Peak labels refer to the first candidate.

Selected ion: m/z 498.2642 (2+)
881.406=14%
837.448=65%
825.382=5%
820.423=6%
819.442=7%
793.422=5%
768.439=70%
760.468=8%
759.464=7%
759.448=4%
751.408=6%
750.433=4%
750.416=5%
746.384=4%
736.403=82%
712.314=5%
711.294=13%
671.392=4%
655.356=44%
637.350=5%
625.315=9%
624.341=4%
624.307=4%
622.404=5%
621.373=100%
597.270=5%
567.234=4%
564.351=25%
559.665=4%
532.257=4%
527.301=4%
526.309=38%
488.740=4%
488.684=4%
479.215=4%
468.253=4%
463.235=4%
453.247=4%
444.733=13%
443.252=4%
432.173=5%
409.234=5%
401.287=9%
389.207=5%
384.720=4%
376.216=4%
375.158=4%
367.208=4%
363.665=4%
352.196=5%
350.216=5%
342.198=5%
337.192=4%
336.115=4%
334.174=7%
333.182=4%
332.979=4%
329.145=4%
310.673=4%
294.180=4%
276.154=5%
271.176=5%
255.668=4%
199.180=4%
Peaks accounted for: 271.18 (y2-NH3), 334.17 (int GYL), 401.29 (y3), 432.17 (b4), 564.35 (y4), 621.37 (y5), 736.40 (y6), 819.44 (y7-H2O), 820.42 (y7-NH3), 837.45 (y7)
Likeliest peptide: [Carbamidomethyl]-TTDGYLLR (0.70)

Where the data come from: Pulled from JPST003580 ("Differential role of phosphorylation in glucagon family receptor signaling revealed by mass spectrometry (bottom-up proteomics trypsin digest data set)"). Biological source: Homo sapiens. The study asks which C-terminal tail residues of glucagon-family class B1 GPCRs (GCGR, GIPR, GLP-1R) become phosphorylated after agonist stimulation. In this bottom-up dataset, HEK293-derived cells transiently expressing FLAG-tagged GCGR or GIPR were stimulated for 10 min with 1 µM native peptide agonist or DMSO vehicle. In a further GCGR experiment, cells were treated with a biotinylated agonist or antagonist and the receptor was enriched on streptavidin. Receptors were immunoprecipitated or enriched and digested with trypsin for phosphopeptide quantification. Experimental condition: strain: FreeStyle 293-F; material: cells; treatment: vehicle (DMSO); time: 10 min. Digestion was done with trypsin.